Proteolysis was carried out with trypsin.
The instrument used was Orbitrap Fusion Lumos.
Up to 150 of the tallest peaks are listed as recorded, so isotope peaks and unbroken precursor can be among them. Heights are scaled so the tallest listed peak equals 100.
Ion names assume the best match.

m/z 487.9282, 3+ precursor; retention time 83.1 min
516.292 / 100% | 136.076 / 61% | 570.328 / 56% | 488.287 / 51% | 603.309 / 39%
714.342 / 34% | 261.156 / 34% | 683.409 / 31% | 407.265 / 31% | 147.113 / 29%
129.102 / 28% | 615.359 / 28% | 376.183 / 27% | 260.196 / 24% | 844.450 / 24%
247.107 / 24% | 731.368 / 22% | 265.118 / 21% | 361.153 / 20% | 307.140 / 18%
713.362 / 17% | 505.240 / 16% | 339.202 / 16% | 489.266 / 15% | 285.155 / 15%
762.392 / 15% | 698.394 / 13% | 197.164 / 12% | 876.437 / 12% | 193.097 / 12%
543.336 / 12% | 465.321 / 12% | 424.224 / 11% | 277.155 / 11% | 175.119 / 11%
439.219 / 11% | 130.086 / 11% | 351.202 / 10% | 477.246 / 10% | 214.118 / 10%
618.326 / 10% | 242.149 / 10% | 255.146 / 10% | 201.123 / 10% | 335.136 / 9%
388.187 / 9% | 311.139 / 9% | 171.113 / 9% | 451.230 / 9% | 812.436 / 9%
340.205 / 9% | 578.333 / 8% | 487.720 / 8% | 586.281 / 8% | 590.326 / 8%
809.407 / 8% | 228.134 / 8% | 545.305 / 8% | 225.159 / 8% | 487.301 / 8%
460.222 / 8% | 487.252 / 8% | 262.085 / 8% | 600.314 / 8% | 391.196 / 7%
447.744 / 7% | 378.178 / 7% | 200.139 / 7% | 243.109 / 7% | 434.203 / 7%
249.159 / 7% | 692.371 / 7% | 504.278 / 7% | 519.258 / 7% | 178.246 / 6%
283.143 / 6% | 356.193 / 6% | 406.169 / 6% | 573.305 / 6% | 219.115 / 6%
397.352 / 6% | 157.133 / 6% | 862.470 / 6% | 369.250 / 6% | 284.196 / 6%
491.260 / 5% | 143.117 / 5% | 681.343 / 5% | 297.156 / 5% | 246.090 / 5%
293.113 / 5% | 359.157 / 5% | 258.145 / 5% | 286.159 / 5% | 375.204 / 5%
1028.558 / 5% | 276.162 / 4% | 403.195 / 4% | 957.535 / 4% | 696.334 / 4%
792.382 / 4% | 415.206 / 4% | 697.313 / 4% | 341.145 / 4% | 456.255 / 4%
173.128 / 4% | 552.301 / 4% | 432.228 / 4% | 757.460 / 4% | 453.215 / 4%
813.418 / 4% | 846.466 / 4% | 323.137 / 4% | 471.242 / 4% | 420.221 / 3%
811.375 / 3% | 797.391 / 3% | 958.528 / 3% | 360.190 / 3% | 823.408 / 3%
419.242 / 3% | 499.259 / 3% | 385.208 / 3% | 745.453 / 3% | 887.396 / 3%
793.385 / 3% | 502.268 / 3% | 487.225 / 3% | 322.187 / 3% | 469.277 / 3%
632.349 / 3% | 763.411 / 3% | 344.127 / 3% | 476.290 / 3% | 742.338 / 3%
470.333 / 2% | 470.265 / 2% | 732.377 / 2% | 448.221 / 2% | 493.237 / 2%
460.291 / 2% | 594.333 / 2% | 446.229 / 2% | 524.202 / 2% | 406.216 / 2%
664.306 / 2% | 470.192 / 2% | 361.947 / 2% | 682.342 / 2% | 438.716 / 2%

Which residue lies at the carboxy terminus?
Lysine (K).

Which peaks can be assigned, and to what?
y1 +K = 147.113, y2 +N = 261.156, y3 +D = 376.183, y5 +NI = 603.309, y6 +Q = 731.368, y7 +L = 844.450, y8 +L = 957.535, b4 = 335.136, b5 +V = 434.203, b6 +A = 505.240, b7 +L = 618.326, y1-H2O = 129.102, y1-NH3 = 130.086, y3-NH3 = 359.157, y5-NH3 = 586.281, y6-H2O = 713.362, y6-NH3 = 714.342, y8-H2O²⁺ = 470.265, b7-H2O = 600.314, a4 = 307.140, a6 = 477.246, a7 = 590.326, internal VAL = 284.196, internal LQN = 356.193, internal GYVA = 391.196, internal LLQN = 469.277, imm Y = 136.076, y6+i = 732.377

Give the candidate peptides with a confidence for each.
GGGYVALLQNIDNK
Reliability: 99%

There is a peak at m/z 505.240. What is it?
At m/z 505.240 the ion is b6, which denotes the first 6 residues (GGGYVA), charge 1+.

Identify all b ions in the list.
b4, b5, b6 and b7.

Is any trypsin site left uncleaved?
No missed cleavages.

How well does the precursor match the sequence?
theoretical_mz=487.9281; error=+0.3 ppm.